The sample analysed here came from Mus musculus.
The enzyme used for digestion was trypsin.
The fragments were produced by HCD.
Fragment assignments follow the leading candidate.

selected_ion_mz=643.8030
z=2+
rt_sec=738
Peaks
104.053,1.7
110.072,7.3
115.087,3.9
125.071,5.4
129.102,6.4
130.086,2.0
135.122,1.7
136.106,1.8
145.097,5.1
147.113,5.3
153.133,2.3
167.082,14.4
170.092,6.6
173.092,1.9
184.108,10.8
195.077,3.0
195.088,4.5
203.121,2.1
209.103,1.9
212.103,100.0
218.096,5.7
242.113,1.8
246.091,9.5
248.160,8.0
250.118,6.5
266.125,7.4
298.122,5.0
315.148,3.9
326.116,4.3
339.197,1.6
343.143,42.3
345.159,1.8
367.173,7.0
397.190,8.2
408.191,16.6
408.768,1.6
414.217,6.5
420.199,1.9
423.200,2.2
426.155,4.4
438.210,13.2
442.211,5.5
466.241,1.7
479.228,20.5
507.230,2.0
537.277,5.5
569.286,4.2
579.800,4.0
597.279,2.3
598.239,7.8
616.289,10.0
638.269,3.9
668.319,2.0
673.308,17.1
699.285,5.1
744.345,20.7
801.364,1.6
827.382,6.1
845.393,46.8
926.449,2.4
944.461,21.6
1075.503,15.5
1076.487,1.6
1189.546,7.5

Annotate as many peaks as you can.
Imm-M = 104.053 | Imm-H = 110.072 | y1-H2O = 129.102 | y1-NH3 = 130.086 | TA-CO internal = 145.097 | y1 = 147.113 | TA internal = 173.092 | a2 = 184.108 | b2-NH3 = 195.077 | GH internal = 195.088 | HA internal = 209.103 | b2 = 212.103 | NM-CO internal = 218.096 | NM internal = 246.091 | y2 = 248.160 | AGH internal = 266.125 | a3 = 315.148 | b3-NH3 = 326.116 | b3 = 343.143 | NMV internal = 345.159 | TAGH internal = 367.173 | y3 = 408.191 | a4 = 414.217 | y8(2+) = 423.200 | GHAC[Carbamidomethyl] internal = 426.155 | b4 = 442.211 | y4 = 479.228 | y5 = 616.289 | y6 = 673.308 | y7 = 744.345 | y8-H2O = 827.382 | y8 = 845.393 | y9-H2O = 926.449 | y9 = 944.461 | y10 = 1075.503 | y11 = 1189.546

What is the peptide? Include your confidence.
PNMVTAGHAC[Carbamidomethyl]TK 99%

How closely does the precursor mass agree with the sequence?
Using the theoretical m/z of 643.8026, one obtains an error of +0.6 ppm.

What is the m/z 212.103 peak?
The peak at m/z 212.103 comes from b2, that is, the first 2 residues (PN), charge 1+.